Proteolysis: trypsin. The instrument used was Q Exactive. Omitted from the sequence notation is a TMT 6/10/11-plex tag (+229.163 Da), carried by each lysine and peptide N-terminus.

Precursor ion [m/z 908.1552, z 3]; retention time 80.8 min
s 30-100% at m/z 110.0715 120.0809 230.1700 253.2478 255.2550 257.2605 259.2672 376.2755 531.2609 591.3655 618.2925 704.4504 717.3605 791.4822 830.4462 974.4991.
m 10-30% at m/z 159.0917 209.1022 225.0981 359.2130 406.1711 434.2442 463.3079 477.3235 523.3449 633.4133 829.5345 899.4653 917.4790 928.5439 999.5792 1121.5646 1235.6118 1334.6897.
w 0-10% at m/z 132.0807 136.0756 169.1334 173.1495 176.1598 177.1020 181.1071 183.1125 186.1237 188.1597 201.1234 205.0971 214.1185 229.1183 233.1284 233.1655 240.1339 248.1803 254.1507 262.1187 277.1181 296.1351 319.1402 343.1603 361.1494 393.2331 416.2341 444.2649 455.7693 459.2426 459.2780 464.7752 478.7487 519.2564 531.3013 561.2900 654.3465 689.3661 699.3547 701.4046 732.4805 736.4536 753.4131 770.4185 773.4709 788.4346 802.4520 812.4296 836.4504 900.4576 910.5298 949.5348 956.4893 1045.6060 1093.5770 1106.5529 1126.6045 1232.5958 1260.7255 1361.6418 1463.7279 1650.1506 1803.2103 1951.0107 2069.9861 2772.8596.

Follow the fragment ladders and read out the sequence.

Charge 3+ and m/z 908.1552 put the neutral mass of the precursor at 2721.444 Da.

y series read C-terminus first; origin at water plus a proton (19.018):
y1 376.2755: +357.2577 = K(+229.16)
y2 477.3235: +101.0480 = T
y3 591.3655: +114.0420 = N
y4 704.4504: +113.0849 = L/I
y5 791.4822: +87.0318 = S
y6 928.5439: +137.0617 = H
y7 999.5792: +71.0353 = A
From: last y ion; to: whole peptide (MH+); difference: 1722.87 = an open gap

b series, read from the N-terminus, starting from a proton (1.007):
b1 359.2130: +358.2057 = E with the terminal +229.16
b2 416.2341: +57.0211 = G
b3 531.2609: +115.0268 = a gap consistent with D
b4 618.2925: +87.0316 = S
b5 717.3605: +99.0680 = V
b6 830.4462: +113.0857 = L/I
b7 917.4790: +87.0328 = S
b8 974.4991: +57.0201 = G
b9 1121.5646: +147.0655 = F
b10 1235.6118: +114.0472 = N
b11 1334.6897: +99.0779 = V
b12 1463.7279: +129.0382 = E

Between the cleavages of b 1463.7279 and y 999.5792, by the precursor mass: 260.15 = a gap (could be F + L/I, in either order)

These singly charged ions give only part of the sequence: EG[115.0268 Da]SVLSGFNVE[260.15 Da]AHSLNTK. Leu and Ile weigh the same, so both are written L.

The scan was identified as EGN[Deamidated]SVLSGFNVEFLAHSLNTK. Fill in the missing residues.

- N[Deamidated]: calculated 115.027, observed 115.0268
- FL: calculated 260.152, observed 260.15
The peptide's calculated mass is 2721.438 Da.

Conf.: secure
Matched peaks:
  531.2609 b3
  230.1700 tag ion
  791.4822 y5
  120.0809 imm. F
  717.3605 b5
  830.4462 b6
  974.4991 b8
  110.0715 imm. H
  591.3655 y3
  376.2755 y1
  704.4504 y4
  618.2925 b4
  928.5439 y6
  1235.6118 b10
  1121.5646 b9
  477.3235 y2
  917.4790 b7
  1334.6897 b11
  209.1022 internal AH
  999.5792 y7
  359.2130 b1
  899.4653 b7-H2O
  225.0981 internal HS
  406.1711 internal SGFN
  689.3661 a5
  262.1187 internal FN
  1463.7279 b12
  900.4576 b7-NH3
  956.4893 b8-H2O
  319.1402 internal GFN
  464.7752 y6++
  1093.5770 a9
  181.1071 internal AH-CO
  455.7693 y6-H2O++
  802.4520 a6
  186.1237 internal NV-CO
  201.1234 internal LS
  177.1020 internal GF-CO
  205.0971 internal GF
  910.5298 y6-H2O
  214.1185 internal NV
  343.1603 internal NVE
  229.1183 internal VE
  416.2341 b2
  699.3547 b5-H2O
  296.1351 internal AHS
  277.1181 internal EF
  183.1125 internal LS-H2O
  773.4709 y5-H2O
  812.4296 b6-H2O